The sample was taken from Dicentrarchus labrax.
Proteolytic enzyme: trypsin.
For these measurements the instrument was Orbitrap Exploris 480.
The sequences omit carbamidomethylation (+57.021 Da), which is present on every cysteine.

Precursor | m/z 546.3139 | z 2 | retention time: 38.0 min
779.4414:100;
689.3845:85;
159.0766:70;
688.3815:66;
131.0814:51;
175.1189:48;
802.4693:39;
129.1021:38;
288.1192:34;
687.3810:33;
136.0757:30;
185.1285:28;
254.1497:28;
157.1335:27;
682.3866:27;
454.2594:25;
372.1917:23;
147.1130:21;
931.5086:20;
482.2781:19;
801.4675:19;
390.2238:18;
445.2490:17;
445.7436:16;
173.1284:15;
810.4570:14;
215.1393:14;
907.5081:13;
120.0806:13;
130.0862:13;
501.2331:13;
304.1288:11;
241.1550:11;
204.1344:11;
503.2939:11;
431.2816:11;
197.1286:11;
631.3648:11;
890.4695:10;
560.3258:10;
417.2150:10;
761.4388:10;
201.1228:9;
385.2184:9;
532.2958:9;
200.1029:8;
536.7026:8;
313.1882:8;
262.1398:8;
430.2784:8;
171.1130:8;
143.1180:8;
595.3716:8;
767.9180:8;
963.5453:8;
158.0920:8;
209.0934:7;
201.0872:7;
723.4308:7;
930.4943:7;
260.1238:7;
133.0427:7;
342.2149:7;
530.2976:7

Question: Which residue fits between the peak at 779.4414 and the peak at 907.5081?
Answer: The step is 128.0667; glutamine (Q) has residue mass 128.0586 and matches it.

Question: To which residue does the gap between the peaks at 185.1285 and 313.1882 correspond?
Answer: Observed 128.0597, residue mass 128.0586, matched to glutamine (Q).

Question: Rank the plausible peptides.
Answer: LAQPPSLHTK 99%

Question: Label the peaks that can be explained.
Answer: [(129.10, "y(1)-H2O"), (130.09, "y(1)-NH3"), (147.11, "y(1)"), (157.13, "a(2)"), (185.13, "b(2)"), (313.19, "b(3)"), (385.22, "y(3)"), (390.22, "y(7)²⁺"), (445.25, "y(8)-H2O²⁺"), (445.74, "y(8)-NH3²⁺"), (454.26, "y(8)²⁺"), (682.39, "y(6)"), (761.44, "y(7)-H2O"), (779.44, "y(7)"), (890.47, "y(8)-NH3"), (907.51, "y(8)")]

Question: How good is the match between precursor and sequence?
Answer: The theoretical value, m/z 546.3140, yields a relative error of -0.2 ppm.

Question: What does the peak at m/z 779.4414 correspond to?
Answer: The peak at m/z 779.4414 comes from y(7), that is, the last 7 residues (PPSLHTK), charge 1+.